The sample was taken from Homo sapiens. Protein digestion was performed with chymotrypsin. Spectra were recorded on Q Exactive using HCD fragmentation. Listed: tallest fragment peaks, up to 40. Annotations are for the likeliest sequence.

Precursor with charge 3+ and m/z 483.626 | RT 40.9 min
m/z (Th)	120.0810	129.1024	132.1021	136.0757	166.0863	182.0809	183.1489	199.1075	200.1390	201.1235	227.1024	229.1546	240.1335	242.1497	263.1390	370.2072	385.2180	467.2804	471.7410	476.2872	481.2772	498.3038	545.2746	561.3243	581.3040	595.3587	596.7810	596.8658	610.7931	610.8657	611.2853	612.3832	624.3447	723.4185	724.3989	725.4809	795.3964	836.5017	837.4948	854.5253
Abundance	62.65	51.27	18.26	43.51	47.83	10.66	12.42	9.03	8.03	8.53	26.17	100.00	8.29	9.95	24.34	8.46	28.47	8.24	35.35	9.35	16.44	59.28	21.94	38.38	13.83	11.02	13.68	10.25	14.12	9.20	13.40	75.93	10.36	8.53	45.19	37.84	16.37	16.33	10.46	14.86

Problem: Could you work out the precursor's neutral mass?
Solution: 1447.856 Da, found by subtracting 1.00728 from the m/z and multiplying the difference by 3.

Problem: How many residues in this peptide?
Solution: 12 residues long.

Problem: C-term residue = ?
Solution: L/I, leucine or isoleucine.

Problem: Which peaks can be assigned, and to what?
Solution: y1 = 132.1021; y2 = 229.1546; y5 = 612.3832; y6 = 725.4809; y7 = 854.5253; y8++ = 476.2872; y10++ = 596.8658; b3 = 385.2180; b4 = 498.3038; b5 = 595.3587; b6 = 724.3989; b7 = 837.4948; b9++ = 561.3243; b10++ = 610.8657; y7-H2O = 836.5017; y8-H2O++ = 467.2804; b2-NH3 = 240.1335; b2-H2O++ = 120.0810; b4-NH3 = 481.2772; int. PE-CO = 199.1075; int. PE = 227.1024; int. QL = 242.1497; int. QQL = 370.2072; int. PEIQR = 624.3447; int. PEIQRV = 723.4185

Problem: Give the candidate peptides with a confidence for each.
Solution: KQQLPEIQRVPL
Match probability: 99%

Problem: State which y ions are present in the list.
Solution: y1, y2, y5, y6, y7, y8 and y10.

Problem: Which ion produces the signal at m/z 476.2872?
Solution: m/z 476.2872 is y8++: the last 8 residues (PEIQRVPL), charge 2+.